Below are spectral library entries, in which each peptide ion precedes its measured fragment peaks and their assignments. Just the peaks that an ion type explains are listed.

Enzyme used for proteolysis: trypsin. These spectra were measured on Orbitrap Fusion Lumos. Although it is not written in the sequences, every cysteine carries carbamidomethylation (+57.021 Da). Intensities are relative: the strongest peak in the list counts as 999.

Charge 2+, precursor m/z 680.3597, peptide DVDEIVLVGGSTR
175.119 / 168 "y1"
187.107 / 267 "a2"
330.131 / 228 "b3"
459.173 / 273 "b4"
477.241 / 325 "y5"
576.313 / 392 "y6"
689.397 / 370 "y7"
788.462 / 999 "y8"
901.539 / 306 "y9"
Assignment confidence: very high

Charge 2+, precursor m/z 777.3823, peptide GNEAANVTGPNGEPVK
130.086 / 31 "y1-NH3"
147.113 / 165 "y1"
155.045 / 43 "b2-NH3"
169.133 / 66 "PV-CO internal"
172.071 / 249 "b2"
186.088 / 69 "AN internal"
197.127 / 84 "PV internal"
201.087 / 54 "EA internal"
212.104 / 39 "PN internal"
244.092 / 53 "NE internal"
269.125 / 65 "GPN internal"
284.088 / 208 "b3-NH3"
301.114 / 216 "b3"
315.129 / 104 "NEA internal"
343.233 / 562 "y3"
355.125 / 170 "b4-NH3"
398.165 / 212 "PNGE internal"
529.295 / 191 "y5"
539.209 / 66 "b6-H2O"
740.391 / 194 "y7"
797.411 / 759 "y8"
880.453 / 73 "y9-H2O"
898.457 / 999 "y9"
997.524 / 193 "y10"
1111.561 / 364 "y11"
1182.597 / 179 "y12"
Assignment confidence: very high